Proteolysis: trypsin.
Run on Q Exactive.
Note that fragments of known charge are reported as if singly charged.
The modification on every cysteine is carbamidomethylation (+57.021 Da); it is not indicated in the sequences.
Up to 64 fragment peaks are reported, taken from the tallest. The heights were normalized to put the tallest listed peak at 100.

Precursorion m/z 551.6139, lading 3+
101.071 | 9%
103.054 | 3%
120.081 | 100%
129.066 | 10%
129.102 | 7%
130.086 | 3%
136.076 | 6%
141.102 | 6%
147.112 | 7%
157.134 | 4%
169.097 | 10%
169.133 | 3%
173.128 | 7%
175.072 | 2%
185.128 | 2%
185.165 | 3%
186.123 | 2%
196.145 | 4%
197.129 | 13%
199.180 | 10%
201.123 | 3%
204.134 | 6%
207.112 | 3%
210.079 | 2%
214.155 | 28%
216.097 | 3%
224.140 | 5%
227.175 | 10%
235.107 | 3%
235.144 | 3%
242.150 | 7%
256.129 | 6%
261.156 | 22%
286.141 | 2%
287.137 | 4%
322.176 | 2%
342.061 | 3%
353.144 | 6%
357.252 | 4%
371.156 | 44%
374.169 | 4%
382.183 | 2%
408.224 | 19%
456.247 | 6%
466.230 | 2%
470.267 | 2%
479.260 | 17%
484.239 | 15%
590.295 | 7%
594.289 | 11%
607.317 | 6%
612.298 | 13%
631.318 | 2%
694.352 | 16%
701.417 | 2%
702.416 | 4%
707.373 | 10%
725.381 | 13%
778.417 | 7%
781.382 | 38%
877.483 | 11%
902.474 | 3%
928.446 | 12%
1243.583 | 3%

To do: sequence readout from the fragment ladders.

Precursor (3+) at m/z 551.6139: neutral mass 1651.820 Da.

y ladder as read from the C-terminus, with water plus a proton (19.018) as the base:
y1 147.112: +128.094 = K
y2 204.134: +57.022 = G
y3 261.156: +57.022 = G
y4 408.224: +147.068 = F
y5 479.260: +71.036 = A
y6 607.317: +128.057 = Q
y7 694.352: +87.035 = S
y8 781.382: +87.030 = S
y9 928.446: +147.064 = F
y? 1243.583: +315.137 = maybe E + W; order not shown
What remains between the final y ion and the whole peptide (MH+)? 409.24 = a gap (residues unknown)

b-ion ladder, read starting at the N-terminus, from a single proton (1.007):
b2 242.150: +241.143 = maybe L/I + Q; order not shown
b? 612.298: +370.148 = a gap (residues unknown)
b? 725.381: +113.083 = L/I

b 242.150 plus y 1243.583 differs from the neutral mass plus two protons by 168.10 = maybe A + P; order not shown
b 612.298 plus y 1243.583 differs from the neutral mass plus two protons by 202.05 = maybe D + S; order not shown

Result: [241.143][168.10][202.05]LFSSQAFGGK, incomplete where a mass is shown. Each L may be isoleucine.

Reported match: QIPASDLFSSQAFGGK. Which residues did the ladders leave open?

241.143: QI, 241.143 by calculation
168.10: PA, 168.090 by calculation
202.05: SD, 202.059 by calculation
The whole peptide comes to 1651.821 Da, against 1651.820 measured.

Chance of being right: 0.99
Fragment annotation: a1 = 101.07, immonium F = 120.08, y1-H2O = 129.10, y1-NH3 = 130.09, int. PA-CO = 141.10, y1 = 147.11, int. PA = 169.10, int. SS = 175.07, y2-H2O = 186.12, y2 = 204.13, int. FS-CO = 207.11, a2 = 214.16, int. SQ = 216.10, b2-H2O = 224.14, int. FS = 235.11, b2 = 242.15, int. PAS = 256.13, y3 = 261.16, int. SQA = 287.14, b3-NH3 = 322.18, int. PASD = 371.16, int. SSQA = 374.17, y4 = 408.22, y5 = 479.26, int. PASDL = 484.24, y6-NH3 = 590.30, b6-H2O = 594.29, y6 = 607.32, b6 = 612.30, y7 = 694.35, b7-H2O = 707.37, b7 = 725.38, y8 = 781.38, y9 = 928.45, y12 = 1243.58